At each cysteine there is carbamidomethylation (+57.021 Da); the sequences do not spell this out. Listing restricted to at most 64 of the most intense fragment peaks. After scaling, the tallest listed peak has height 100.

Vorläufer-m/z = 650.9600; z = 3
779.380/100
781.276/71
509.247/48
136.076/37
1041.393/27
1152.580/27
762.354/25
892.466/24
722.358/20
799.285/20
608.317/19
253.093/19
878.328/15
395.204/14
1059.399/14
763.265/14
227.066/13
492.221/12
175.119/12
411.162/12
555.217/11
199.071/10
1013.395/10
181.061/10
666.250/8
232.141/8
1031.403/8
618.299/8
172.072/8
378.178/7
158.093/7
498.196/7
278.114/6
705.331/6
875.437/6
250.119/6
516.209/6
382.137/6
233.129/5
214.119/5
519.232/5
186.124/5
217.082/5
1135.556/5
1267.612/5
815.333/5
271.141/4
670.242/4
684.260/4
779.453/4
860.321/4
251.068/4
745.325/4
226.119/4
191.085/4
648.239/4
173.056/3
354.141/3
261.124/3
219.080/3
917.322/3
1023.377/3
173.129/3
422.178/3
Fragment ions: y1 +R = 175.119 | y2 +G = 232.141 | y3 +Y = 395.204 | y4 +N = 509.247 | y5 +V = 608.317 | y6 +N = 722.358 | y7 +G = 779.380 | y8 +I = 892.466 | y10 +PY = 1152.580 | y11 +D = 1267.612 | b7 = 684.260 | b8 +D = 799.285 | b10 +PY = 1059.399 | y1-NH3 = 158.093 | y3-NH3 = 378.178 | y4-NH3 = 492.221 | y6-NH3 = 705.331 | y7-NH3 = 762.354 | y8-NH3 = 875.437 | y10-NH3 = 1135.556 | b2-H2O = 227.066 | b7-H2O = 666.250 | b8-H2O = 781.276 | b9-H2O = 878.328 | b10-H2O = 1041.393 | a2 = 217.082 | a10 = 1031.403 | GN internal = 172.072 | DG internal = 173.056 | NV-CO internal = 186.124 | NV internal = 214.119 | PY-CO internal = 233.129 | NY-CO internal = 250.119 | HD internal = 253.093 | PY internal = 261.124 | GNV internal = 271.141 | NY internal = 278.114 | THD internal = 354.141 | GTHD internal = 411.162 | immonium Y = 136.076
Proposed peptide: EDGSGTHDPYIGNVNYGR (0.99)
PTMs: none
Mass error: +4.0 ppm
Bonds covered: 10 of 17
Order not fixed by the main ion series: E1-H7, P9-Y10

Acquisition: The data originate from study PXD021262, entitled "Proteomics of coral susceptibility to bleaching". Experimental condition: organism: Montipora capitata; material: coral tissue and skeletal matrix. Proteolysis: trypsin. Note that the data were acquired on Q Exactive with HCD fragmentation.